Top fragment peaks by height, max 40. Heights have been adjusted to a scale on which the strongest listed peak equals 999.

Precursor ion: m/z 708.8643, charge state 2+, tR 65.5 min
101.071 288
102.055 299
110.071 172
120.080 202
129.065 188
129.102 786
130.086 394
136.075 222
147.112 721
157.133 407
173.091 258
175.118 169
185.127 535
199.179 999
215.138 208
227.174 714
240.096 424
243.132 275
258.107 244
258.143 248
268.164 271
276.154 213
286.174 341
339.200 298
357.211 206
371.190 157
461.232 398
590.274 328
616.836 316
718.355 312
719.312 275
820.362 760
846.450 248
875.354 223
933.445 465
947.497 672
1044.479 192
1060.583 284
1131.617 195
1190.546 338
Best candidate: LLEQLTEEGQEK
Estimated probability: 0.99
Mods: none | Monoisotopic mass: 1415.7144 Da | Mass error: -0.2 ppm | Intensity explained: 61% | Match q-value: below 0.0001 | Protein: GRIP1 associated protein 1 (GRIPAP1, A0A671TZ74) | Order not fixed by the main ion series: E3-Q4, G9-Q10
Identified fragments: 147.112 [y1 +K], 276.154 [y2 +E], 461.232 [y4 +GQ], 590.274 [y5 +E], 719.312 [y6 +E], 820.362 [y7 +T], 933.445 [y8 +L], 1190.546 [y10 +EQ], 227.174 [b2 +LL], 129.102 [y1-H2O], 130.086 [y1-NH3], 258.143 [y2-H2O], 1044.479 [y9-NH3], 199.179 [a2], 215.138 [internal-LT], 240.096 [internal-EQ-H2O], 243.132 [internal-LE], 258.107 [internal-EQ], 371.190 [internal-LEQ], 101.071 [imm(Q)], 102.055 [imm(E)]
Further peaks fit a co-eluting peptide: LATALTKLEEAEK/2 at m/z 708.90, with 185.127 [b2], 286.174 [b3], 357.211 [b4], 718.355 [y6], 846.450 [y7], 947.497 [y8], 1060.583 [y9], 1131.617 [y10]

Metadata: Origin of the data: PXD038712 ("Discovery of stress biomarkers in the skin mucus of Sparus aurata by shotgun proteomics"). Sample from Sparus aurata. Sample conditions: material: skin mucus; treatment: hypoxia. Digestion of the proteins employed trypsin. Run on Q Exactive.